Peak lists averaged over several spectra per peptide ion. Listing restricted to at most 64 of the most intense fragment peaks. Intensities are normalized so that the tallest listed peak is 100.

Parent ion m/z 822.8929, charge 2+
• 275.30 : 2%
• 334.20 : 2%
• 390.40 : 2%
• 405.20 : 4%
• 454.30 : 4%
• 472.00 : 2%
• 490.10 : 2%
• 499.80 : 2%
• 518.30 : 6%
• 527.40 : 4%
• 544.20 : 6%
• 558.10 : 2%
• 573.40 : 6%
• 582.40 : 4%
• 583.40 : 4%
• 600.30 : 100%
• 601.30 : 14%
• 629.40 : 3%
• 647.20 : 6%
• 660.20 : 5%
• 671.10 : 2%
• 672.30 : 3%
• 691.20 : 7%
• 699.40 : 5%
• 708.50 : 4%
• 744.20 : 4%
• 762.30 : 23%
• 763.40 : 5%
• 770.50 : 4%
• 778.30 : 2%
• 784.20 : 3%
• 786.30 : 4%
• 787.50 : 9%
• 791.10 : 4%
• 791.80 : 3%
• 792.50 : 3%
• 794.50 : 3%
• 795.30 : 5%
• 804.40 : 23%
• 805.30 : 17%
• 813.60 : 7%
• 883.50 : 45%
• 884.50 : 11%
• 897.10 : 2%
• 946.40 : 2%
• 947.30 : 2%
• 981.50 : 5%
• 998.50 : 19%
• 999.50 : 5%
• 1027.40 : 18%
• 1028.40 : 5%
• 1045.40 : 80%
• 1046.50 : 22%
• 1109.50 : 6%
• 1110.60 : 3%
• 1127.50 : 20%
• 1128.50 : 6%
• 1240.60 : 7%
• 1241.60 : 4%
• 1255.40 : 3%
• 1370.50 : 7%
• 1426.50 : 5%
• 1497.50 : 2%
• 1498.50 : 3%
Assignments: 600.30 [y5] | 699.40 [y6] | 786.30 [y7] | 883.50 [y8] | 998.50 [y9] | 499.80 [y9++] | 1127.50 [y10] | 1240.60 [y11] | 787.50 [y14++] | 334.20 [b3] | 405.20 [b4] | 518.30 [b5] | 647.20 [b6] | 762.30 [b7] | 946.40 [b9] | 1045.40 [b10] | 1255.40 [b12] | 1370.50 [b13] | 1498.50 [b14] | 981.50 [y9-NH3] | 1109.50 [y10-H2O] | 744.20 [b7-H2O] | 1027.40 [b10-H2O] | 490.10 [a5] | 601.30 [y5 M+1] | 763.40 [b7 M+1] | 884.50 [y8 M+1] | 999.50 [y9 M+1] | 1028.40 [b10-H2O M+1] | 1046.50 [b10 M+1] | 1110.60 [y10-H2O M+1] | 1128.50 [y10 M+1] | 1241.60 [y11 M+1]
Possible sequences:
  AM(ox)DAIEDPSVPLDQK	0.99
Modified residues: oxidation on M2 | Elemental formula: C69H113N17O27S | Theoretical neutral mass: 1643.7713 Da | Matched intensity: 76% | Backbone bonds with an ion: 12 of 14 | Organism: Schizosaccharomyces pombe

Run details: Organism: Schizosaccharomyces pombe. Fragmentation mode: CID. Fragment masses are of low resolution, good to about 0.5 m/z.